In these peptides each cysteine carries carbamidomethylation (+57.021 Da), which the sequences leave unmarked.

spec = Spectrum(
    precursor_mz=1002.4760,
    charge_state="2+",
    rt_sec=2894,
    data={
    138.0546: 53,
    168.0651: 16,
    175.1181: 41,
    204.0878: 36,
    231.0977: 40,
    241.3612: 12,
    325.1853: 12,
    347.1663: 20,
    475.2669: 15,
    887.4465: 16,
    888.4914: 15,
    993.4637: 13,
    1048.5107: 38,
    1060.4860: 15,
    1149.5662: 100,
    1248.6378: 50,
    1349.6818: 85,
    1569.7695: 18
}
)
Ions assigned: {"y1": 175.1181, "y3": 347.1663, "y4": 475.2669, "y8": 888.4914, "y9": 1048.5107, "y10": 1149.5662, "y11": 1248.6378, "y12": 1349.6818, "y14": 1569.7695, "b2": 231.0977, "precursor-H2O++": 993.4637}
Likeliest peptide: TEFGGYTVTCTAQLKGDR - confident, 99%
Formula: C85H134N24O30S
Calculated mass: 2002.9418 Da
Mass error: -2.2 ppm
Intensity explained: 73%
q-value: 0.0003
Protein match: Uncharacterized protein (DPMN_186676, A0A9D4I6R0)
Organism: Dreissena polymorpha

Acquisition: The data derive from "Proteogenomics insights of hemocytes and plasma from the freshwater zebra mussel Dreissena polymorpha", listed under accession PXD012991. Sample: Dreissena polymorpha. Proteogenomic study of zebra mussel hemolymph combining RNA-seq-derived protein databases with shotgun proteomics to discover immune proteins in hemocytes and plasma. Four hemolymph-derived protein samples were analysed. Proteins were subjected to digestion with trypsin. Acquisition instrument: Q Exactive.